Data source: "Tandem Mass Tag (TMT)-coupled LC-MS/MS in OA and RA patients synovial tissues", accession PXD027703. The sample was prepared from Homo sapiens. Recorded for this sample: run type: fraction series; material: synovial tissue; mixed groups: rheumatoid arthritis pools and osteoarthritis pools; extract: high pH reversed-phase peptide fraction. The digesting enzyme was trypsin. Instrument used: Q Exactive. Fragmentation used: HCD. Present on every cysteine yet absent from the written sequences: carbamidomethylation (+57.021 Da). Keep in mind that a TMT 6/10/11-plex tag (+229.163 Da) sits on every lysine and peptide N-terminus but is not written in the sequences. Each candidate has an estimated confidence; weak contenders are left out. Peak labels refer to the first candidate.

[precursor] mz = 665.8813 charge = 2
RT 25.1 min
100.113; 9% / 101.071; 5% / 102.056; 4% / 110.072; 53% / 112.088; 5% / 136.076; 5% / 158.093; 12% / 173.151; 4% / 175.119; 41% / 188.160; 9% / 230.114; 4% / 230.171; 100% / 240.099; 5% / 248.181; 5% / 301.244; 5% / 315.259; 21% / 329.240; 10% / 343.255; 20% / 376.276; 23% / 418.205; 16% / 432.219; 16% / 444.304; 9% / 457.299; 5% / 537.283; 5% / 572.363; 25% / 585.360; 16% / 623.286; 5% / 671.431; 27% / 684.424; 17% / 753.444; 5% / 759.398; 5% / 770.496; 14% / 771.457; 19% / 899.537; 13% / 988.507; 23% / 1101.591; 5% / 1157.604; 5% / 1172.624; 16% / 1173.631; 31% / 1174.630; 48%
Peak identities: tag ion at 230.171; y1 at 175.119; b4 at 671.431; b3 at 572.363; y8 at 988.507; a1 at 315.259; b1 at 343.255; y3 at 432.219; b5 at 770.496; b6 at 899.537; y1-NH3 at 158.093; b2 at 444.304; y6 at 759.398; imm. Q at 101.071; imm. R-NH3 at 112.088; imm. E at 102.056
Possible sequences:
  LTQVVEQER (99%)
Modifications: only the fixed ones | Calculated monoisotopic mass: 1329.7455 Da | Precursor error: +1.9 ppm | Backbone bonds with an ion: 7 of 8 | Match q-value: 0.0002 | Taxon: Homo sapiens